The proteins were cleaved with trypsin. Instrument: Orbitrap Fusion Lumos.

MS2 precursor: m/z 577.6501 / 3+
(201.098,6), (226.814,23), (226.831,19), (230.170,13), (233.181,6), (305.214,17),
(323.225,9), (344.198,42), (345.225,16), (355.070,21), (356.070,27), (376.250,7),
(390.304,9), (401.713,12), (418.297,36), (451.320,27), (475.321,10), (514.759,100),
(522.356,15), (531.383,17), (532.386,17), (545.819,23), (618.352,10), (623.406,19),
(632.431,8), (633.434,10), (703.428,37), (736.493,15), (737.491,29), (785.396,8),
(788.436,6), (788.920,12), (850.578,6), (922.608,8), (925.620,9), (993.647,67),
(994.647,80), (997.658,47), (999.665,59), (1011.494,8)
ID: (tmtpro)-GILDPEDARDAVR
Assignment confidence: 90%
Modified residues: a TMTpro tag on the N-terminus | Elemental formula: C67[13C]7H124N20[15N]2O25 | Theoretical neutral mass: 1729.9284 Da | Precursor error: +0.1 ppm | Bonds covered: 5 of 12 | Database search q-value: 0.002 | Observed mass: 1729.928 Da | Order taken from the database: G1-I2, L3-D4, P5-E6, A8-D10, A11-R13
Ions assigned:
(201.098,6) (n/a), (226.814,23) (n/a), (226.831,19) (n/a), (230.170,13) (n/a), (233.181,6) (n/a), (305.214,17) (intact tag),
(323.225,9) (n/a), (344.198,42) (y6 2+), (345.225,16) (y3), (355.070,21) (n/a), (356.070,27) (n/a), (376.250,7) (n/a),
(390.304,9) (n/a), (401.713,12) (y7 2+), (418.297,36) (n/a), (451.320,27) (n/a), (475.321,10) (b2), (514.759,100) (y9 2+),
(522.356,15) (n/a), (531.383,17) (n/a), (532.386,17) (n/a), (545.819,23) (n/a), (618.352,10) (n/a), (623.406,19) (n/a),
(632.431,8) (n/a), (633.434,10) (n/a), (703.428,37) (b4), (736.493,15) (n/a), (737.491,29) (n/a), (785.396,8) (y7-NH3),
(788.436,6) (n/a), (788.920,12) (n/a), (850.578,6) (n/a), (922.608,8) (n/a), (925.620,9) (n/a), (993.647,67) (n/a),
(994.647,80) (n/a), (997.658,47) (n/a), (999.665,59) (n/a), (1011.494,8) (y9-NH3)